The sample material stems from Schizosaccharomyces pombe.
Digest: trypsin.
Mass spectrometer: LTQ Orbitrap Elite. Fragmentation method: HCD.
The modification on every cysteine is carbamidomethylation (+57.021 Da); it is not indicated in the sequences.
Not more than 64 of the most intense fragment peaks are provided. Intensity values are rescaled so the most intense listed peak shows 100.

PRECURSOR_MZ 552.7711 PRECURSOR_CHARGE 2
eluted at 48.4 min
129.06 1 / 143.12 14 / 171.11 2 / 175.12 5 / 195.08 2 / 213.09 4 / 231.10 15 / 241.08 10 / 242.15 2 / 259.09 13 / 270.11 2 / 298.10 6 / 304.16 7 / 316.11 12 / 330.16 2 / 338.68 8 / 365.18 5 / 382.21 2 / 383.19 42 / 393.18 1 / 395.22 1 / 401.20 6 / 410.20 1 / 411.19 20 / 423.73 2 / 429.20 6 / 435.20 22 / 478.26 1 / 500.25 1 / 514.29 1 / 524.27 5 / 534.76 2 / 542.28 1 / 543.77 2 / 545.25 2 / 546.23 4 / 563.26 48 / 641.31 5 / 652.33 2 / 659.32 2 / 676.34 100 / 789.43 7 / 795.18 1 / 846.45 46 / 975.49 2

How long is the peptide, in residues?
9 residues.

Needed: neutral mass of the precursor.
1103.528 Da, the result of (m/z minus 1.00728) times 2.

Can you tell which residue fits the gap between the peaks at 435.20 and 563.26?
Gap 128.06: glutamine (Q), residue mass 128.06.

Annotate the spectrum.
{"y1": 175.12, "y2": 304.16, "y3": 435.20, "y4": 563.26, "y5": 676.34, "y5^2": 338.68, "y6": 789.43, "y6^2": 395.22, "y7": 846.45, "y7^2": 423.73, "y8": 975.49, "b2": 259.09, "b3": 316.11, "b4": 429.20, "b5": 542.28, "y4-H2O": 545.25, "y4-NH3": 546.23, "y5-NH3": 659.32, "y5-NH3^2": 330.16, "b2-H2O": 241.08, "b3-H2O": 298.10, "b4-H2O": 411.19, "b5-H2O": 524.27, "b6-H2O": 652.33, "a2": 231.10, "a4": 401.20, "precursor-H2O^2": 543.77, "internal-GI-CO": 143.12, "internal-GI": 171.11, "internal-LQ": 242.15}

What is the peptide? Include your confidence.
EQ[Deamidated]GILQMER (confidence 0.99)

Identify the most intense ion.
m/z 676.34 = y5; the last 5 residues (LQMER), charge 1+.

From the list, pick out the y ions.
y1, y2, y3, y4, y5, y6, y7 and y8.